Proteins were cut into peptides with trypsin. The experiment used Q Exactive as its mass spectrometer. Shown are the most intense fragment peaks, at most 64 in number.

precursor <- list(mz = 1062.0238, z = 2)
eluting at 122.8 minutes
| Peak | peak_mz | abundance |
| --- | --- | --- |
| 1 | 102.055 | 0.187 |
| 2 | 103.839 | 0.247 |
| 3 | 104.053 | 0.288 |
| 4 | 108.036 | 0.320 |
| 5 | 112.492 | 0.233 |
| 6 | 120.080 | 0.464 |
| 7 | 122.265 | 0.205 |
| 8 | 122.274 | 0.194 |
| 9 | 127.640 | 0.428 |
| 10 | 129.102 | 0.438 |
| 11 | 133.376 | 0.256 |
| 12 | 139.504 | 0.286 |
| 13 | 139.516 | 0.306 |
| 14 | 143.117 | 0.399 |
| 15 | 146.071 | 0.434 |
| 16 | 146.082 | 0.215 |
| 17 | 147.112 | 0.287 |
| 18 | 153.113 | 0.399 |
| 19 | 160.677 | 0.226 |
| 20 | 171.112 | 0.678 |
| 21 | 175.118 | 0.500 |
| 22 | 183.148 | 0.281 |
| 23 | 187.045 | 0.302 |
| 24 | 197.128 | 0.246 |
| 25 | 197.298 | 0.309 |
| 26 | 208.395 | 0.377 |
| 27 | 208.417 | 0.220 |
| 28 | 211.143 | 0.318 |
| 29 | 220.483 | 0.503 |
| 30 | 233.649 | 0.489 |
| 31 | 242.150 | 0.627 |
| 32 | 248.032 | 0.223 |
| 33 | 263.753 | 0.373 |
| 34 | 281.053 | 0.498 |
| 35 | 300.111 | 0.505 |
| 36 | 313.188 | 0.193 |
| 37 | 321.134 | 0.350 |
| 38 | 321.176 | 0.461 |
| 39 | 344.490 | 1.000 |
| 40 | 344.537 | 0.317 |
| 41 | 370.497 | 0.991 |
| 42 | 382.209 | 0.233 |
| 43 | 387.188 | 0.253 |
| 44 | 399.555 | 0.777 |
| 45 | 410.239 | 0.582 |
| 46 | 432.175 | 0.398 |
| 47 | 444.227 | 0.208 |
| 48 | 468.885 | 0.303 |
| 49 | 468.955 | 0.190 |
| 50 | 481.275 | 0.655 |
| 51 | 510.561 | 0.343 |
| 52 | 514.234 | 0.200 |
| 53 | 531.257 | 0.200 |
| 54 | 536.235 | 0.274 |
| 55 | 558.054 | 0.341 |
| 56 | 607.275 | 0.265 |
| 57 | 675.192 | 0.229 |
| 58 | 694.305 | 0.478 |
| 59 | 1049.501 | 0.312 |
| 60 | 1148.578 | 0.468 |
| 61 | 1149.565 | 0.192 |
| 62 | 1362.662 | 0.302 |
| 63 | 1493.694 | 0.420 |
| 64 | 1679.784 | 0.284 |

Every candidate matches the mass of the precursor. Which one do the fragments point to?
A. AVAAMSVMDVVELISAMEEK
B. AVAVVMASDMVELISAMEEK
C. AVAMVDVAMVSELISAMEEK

Option A.

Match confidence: 0.99
Fragment matches:
| m/z | ion |
|---|---|
| 102.055 | E immonium |
| 104.053 | M immonium |
| 129.102 | y1-H2O |
| 143.117 | a2 |
| 147.112 | y1 |
| 171.112 | b2 |
| 242.150 | b3 |
| 313.188 | b4 |
| 387.188 | y3-H2O |
| 444.227 | b5 |
| 531.257 | b6 |
| 536.235 | y4 |
| 607.275 | y5 |
| 694.305 | y6 |
| 1049.501 | y9 |
| 1148.578 | y10 |
| 1362.662 | y12 |
| 1493.694 | y13 |